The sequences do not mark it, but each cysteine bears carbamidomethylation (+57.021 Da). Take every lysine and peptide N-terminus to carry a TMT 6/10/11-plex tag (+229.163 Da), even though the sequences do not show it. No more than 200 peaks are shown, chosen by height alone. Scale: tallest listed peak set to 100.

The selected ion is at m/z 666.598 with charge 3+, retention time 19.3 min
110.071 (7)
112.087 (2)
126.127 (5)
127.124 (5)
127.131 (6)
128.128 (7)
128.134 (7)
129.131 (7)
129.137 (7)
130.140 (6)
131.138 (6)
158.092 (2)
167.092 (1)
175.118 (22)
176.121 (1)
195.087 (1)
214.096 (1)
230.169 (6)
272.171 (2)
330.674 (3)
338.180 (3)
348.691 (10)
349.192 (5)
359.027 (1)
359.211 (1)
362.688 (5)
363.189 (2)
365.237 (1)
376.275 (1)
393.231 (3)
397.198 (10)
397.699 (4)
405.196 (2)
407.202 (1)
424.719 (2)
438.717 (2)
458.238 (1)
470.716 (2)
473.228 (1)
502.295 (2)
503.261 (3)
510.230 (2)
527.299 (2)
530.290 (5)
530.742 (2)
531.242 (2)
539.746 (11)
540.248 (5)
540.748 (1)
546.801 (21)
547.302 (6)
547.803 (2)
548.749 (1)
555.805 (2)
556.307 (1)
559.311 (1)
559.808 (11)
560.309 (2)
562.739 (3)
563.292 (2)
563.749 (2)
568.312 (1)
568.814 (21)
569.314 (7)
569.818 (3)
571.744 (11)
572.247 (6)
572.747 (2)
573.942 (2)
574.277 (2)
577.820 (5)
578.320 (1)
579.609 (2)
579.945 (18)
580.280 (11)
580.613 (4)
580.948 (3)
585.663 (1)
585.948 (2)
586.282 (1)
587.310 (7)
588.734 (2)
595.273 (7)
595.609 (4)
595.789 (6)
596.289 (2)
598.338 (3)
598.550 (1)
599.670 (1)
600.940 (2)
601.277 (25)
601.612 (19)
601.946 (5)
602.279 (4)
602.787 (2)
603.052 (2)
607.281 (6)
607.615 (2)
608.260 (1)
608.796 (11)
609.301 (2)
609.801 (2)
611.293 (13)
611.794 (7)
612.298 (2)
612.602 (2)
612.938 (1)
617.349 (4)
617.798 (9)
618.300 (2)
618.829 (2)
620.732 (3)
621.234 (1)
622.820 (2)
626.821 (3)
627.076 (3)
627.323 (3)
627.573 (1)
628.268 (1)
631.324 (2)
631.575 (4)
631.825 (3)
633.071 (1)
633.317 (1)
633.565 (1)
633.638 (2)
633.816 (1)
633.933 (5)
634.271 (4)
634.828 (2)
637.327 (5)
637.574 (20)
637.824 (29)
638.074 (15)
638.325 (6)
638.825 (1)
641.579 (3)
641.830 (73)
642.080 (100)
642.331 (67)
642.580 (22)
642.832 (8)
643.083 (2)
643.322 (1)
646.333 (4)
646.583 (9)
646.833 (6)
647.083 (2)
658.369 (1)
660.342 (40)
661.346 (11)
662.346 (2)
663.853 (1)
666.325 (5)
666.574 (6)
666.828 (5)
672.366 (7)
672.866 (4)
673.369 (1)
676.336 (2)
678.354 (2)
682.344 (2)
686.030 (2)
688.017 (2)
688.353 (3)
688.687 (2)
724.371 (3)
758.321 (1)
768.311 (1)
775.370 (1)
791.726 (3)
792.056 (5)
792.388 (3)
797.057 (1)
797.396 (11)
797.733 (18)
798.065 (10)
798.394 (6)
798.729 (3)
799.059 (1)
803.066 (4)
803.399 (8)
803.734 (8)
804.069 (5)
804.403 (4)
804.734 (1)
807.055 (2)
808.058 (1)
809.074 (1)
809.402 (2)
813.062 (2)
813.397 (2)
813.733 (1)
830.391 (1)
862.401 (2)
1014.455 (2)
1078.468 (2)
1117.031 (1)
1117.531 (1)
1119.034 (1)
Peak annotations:
ion	m/z
y1+ +R	175.12
y2+ +Y	338.18
y6+	758.32
b1+ +Y	393.23
b2+ +H	530.29
b3+ +G	587.31
b4+ +H	724.37
b4++	362.69
b8++	620.73
y1-NH3+	158.09
y3-H3PO4+	407.20
y5-H3PO4+	563.29
y6-H3PO4+	660.34
y6-H3PO4++	330.67
y7-H3PO4+	775.37
y8-H3PO4+	862.40
b5-H3PO4++	397.20
b6-H3PO4++	470.72
b8-H3PO4++	571.74
a1+	365.24
a2+	502.30
a3+	559.31
precursor-H3PO4+++	633.93
immonium H	110.07
immonium R-NH3	112.09
tag ion	230.17
tag reporter	126.13
tag reporter	127.12
tag reporter	127.13
tag reporter	128.13
tag reporter	128.13
tag reporter	129.13
tag reporter	129.14
tag reporter	130.14
tag reporter	131.14
y1+ isotope	176.12
b4++ isotope	363.19
b5-H3PO4++ isotope	397.70
b8-H3PO4++ isotope	572.25
b8-H3PO4++ 2nd isotope	572.75
b8++ isotope	621.23
precursor-H3PO4+++ isotope	634.27
y6-H3PO4+ isotope	661.35
y6-H3PO4+ 2nd isotope	662.35
Potential peptides:
#1 YHGHS[+79.9663]M[+15.9949]SDPGVS[+79.9663]YR [99%]
Calculated monoisotopic mass: 1996.7743 Da | Matched intensity: 21% | Cleavages seen: 7 of 13 | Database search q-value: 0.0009 | Observed mass: 1996.772 Da | Order taken from the database: S5-D8, P9-S12

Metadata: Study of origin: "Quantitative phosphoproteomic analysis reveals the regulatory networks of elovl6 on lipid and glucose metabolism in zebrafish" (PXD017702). Taxon: Danio rerio. The sample: material: liver; extract: IMAC phosphopeptide enrichment; tmt mix: wild type and elovl6 knockout livers. Protein digestion was performed with trypsin. Acquisition: HCD on Q Exactive Plus.